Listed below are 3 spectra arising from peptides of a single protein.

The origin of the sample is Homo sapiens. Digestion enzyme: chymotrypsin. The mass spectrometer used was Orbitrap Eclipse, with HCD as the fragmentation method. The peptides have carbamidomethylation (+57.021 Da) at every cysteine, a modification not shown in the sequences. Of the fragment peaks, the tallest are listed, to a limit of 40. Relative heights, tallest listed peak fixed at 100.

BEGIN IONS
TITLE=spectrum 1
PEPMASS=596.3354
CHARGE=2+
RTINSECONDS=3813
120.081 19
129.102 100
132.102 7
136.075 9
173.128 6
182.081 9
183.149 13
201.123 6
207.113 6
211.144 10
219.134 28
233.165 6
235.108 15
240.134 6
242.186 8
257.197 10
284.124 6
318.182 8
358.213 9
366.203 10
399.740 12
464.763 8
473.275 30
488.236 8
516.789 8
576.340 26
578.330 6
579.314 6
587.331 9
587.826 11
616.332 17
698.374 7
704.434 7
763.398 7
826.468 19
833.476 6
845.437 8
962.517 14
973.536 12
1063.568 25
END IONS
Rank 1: KTEEKPIFSL [99%]
Identified fragments: 219.13 y2, 576.34 y5, 1063.57 y9, 826.47 b7, 120.08 imm(F), 616.33 b5, 235.11 int. FS, 962.52 y8, 183.15 int. PI-CO, 973.54 b8, 587.83 prec-NH3++, 211.14 int. PI, 366.20 y3, 587.33 prec-H2O++, 358.21 int. PIF, 488.24 b4, 132.10 y1, 704.43 y6, 207.11 int. FS-CO, 833.48 y7, 201.12 y2-H2O

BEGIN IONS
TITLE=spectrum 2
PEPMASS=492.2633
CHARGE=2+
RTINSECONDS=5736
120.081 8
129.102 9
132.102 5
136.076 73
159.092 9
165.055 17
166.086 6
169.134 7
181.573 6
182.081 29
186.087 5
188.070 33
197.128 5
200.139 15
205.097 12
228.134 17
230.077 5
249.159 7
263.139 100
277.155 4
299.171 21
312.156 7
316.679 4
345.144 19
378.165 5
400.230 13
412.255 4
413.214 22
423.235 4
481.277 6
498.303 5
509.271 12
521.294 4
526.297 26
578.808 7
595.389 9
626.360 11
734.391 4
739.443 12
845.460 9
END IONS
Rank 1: NLANIIYY [99%]
Identified fragments: 136.08 imm(Y), 182.08 y1, 526.30 b5, 413.21 b4, 299.17 b3, 345.14 y2, 228.13 b2, 200.14 a2, 509.27 b5-NH3, 249.16 int. IY-CO, 186.09 int. AN, 498.30 a5, 277.16 int. IY, 412.26 int. LANI

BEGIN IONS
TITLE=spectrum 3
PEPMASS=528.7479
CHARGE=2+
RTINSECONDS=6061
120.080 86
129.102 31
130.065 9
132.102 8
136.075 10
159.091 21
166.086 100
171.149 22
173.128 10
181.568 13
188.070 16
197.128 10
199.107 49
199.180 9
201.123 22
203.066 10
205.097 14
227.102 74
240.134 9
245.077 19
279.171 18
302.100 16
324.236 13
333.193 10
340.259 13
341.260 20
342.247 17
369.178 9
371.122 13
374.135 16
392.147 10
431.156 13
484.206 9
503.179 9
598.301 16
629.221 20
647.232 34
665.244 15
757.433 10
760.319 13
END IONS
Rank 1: EFDEGSIIF [99%]
Identified fragments: 166.09 y1, 120.08 imm(F), 647.23 b6-H2O, 279.17 y2, 302.10 int. DEG, 374.14 b3-H2O, 665.24 b6, 760.32 b7-H2O, 392.15 b3, 503.18 b4-H2O

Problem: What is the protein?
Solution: ATP synthase F(1) complex subunit gamma, mitochondrial (ATP5F1C, P36542).

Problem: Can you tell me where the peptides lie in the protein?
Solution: EFDEGSIIF (179-187), KTEEKPIFSL (197-206), NLANIIYY (233-240).

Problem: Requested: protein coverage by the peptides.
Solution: The coverage comes to 27 of 298 residues, or 9%.